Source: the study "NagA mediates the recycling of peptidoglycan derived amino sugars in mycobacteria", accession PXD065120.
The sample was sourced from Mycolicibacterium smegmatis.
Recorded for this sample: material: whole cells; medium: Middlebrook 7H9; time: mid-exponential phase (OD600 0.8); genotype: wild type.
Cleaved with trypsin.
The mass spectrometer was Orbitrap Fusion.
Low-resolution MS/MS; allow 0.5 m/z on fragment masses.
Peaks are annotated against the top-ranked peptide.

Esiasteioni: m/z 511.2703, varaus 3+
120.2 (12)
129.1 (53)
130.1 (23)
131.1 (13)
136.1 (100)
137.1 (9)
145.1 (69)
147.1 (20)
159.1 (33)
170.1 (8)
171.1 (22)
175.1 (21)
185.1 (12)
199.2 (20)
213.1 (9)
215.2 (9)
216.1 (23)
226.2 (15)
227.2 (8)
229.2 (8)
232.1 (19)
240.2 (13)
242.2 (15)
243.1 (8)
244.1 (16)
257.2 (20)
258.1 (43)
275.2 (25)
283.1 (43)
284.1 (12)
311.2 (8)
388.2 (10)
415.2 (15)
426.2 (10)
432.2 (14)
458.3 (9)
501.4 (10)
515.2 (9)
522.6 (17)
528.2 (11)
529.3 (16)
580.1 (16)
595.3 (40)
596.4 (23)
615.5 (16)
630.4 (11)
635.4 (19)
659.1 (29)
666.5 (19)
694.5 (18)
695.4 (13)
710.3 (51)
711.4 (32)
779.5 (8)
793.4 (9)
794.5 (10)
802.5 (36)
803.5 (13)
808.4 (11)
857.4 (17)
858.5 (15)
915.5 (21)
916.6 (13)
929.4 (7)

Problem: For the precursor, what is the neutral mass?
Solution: The m/z less the proton mass (1.00728), all multiplied by 3, is 1530.789 Da.

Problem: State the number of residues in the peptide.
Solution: The peptide has 15 residues.

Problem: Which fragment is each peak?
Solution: y1 at 147.1; y2 at 275.2; y3 at 388.2; y4 at 501.4; y5 at 630.4; y7 at 802.5; y8 at 915.5; y8^2 at 458.3; y9^2 at 522.6; y10^2 at 580.1; y11^2 at 615.5; y12^2 at 659.1; y13^2 at 694.5; b2 at 145.1; b3 at 216.1; y1-H2O at 129.1; y2-H2O at 257.2; y2-NH3 at 258.1; y7 13C at 803.5; y8 13C at 916.6

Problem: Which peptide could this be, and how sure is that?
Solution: SGASADKLGDELIQK
Posterior probability: 0.99

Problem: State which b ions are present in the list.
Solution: b2 and b3.

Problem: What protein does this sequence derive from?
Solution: AMP-dependent synthetase and ligase (MSMEI_5255, I7FS83), residues 545 to 559.